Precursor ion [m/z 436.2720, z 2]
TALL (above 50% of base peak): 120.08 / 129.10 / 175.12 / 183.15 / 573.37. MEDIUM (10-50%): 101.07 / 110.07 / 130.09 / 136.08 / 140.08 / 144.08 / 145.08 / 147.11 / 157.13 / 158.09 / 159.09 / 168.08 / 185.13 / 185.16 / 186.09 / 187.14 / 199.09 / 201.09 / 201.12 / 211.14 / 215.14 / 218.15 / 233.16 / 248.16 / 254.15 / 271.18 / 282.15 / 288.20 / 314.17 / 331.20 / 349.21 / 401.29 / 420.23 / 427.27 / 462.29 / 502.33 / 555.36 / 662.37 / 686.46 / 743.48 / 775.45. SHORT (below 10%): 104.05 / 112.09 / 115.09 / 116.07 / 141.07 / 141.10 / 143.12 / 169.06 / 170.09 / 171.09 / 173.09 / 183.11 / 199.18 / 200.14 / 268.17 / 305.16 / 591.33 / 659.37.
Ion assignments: a1 at 101.07; imm. R-NH3 at 112.09; a2 at 158.09; b2-H2O at 168.08; b2-NH3 at 169.06; y1 at 175.12; b2 at 186.09; a3 at 271.18; b3-NH3 at 282.15; y2 at 288.20; y3 at 401.29; parent-H2O++ at 427.27; y4 at 502.33; y5-H2O at 555.36; y5 at 573.37; y6 at 686.46; y7 at 743.48
Putative peptide: QGIATLLR
Conf.: almost certain, 99%
Modifications: none; Calculated monoisotopic mass: 870.5287 Da; Mass error: +0.9 ppm; Explained intensity: 36%; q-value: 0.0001; Source protein: E3 ubiquitin-protein ligase TOM1-like (B11B22.010, Q9P4Z1); Measured neutral mass: 870.529 Da; Residues the ladder does not order: none

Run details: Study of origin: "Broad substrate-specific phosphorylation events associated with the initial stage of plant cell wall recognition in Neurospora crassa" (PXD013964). The sample comes from Neurospora crassa. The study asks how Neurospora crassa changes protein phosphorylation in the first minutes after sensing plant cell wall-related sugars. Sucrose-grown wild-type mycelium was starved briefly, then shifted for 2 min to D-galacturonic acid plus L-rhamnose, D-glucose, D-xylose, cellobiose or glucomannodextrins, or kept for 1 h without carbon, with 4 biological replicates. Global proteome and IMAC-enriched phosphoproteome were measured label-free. Proteolysis was carried out with trypsin. What were the spectra measured on? Q Exactive.